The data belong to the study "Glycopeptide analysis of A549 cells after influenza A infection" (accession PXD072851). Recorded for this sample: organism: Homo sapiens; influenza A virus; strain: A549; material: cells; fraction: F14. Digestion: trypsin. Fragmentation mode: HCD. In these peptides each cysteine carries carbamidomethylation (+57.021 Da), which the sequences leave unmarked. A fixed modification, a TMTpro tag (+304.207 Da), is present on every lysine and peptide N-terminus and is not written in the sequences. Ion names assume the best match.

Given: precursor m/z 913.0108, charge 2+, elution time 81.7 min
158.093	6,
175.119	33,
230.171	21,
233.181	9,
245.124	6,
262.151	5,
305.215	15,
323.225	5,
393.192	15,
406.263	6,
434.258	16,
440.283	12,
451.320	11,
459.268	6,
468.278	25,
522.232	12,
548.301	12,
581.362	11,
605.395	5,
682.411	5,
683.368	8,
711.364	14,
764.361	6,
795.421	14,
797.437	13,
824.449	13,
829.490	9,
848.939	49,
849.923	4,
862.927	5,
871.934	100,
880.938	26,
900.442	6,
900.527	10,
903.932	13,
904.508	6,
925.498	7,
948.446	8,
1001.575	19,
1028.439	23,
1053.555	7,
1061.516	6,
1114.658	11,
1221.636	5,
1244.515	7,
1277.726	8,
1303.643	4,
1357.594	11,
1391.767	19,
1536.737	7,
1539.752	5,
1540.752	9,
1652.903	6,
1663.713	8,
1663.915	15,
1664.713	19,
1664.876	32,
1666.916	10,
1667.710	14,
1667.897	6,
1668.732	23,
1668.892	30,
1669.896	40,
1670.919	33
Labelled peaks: 175.119: y1 +R | 459.268: y4 +GQV | 829.490: y8 | 900.527: y9 +A | 1001.575: y10 +T | 1114.658: y11 +L | 1277.726: y12 +Y | 1391.767: y13 +N | 434.258: b1 +E | 548.301: b2 +N | 711.364: b3 +Y | 824.449: b4 +L | 925.498: b5 +T | 1053.555: b7 +AG | 158.093: y1-NH3 | 406.263: a1 | 683.368: a3 | 305.215: cleaved tag
Candidate peptides: {"ENYLTAGLTVGQVR": "very strong"}
Mods: only the fixed ones
Precursor mass error: +0.2 ppm
Share of listed intensity explained: 24%
Cleavages seen: 9 of 13
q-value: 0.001
From protein: Plakophilin-2 (PKP2, Q99959)
Residues: 259-272
Order not fixed by the main ion series: L8-V10, G11-V13